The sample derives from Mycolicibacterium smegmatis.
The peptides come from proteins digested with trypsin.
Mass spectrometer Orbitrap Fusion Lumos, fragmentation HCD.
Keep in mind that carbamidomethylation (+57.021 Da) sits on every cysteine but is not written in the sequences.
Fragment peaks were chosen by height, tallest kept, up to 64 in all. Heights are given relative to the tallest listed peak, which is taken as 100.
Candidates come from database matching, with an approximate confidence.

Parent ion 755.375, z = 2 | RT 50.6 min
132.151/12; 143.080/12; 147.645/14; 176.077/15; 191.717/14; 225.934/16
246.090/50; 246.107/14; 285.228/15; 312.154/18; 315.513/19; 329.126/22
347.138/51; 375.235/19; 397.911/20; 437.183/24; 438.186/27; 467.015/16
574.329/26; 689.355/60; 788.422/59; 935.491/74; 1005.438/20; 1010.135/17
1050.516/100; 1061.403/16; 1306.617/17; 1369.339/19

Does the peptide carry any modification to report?
Nope.

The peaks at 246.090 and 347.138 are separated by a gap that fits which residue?
The spacing comes out at 101.048. That corresponds to threonine (T), residue mass 101.048.

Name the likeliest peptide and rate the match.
{"MNTLDFVDQASLR": 0.99}

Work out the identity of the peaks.
246.090 b2; 329.126 b3-H2O; 347.138 b3; 375.235 y3; 574.329 y5; 689.355 y6; 788.422 y7; 935.491 y8; 1050.516 y9

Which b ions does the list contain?
b2 and b3.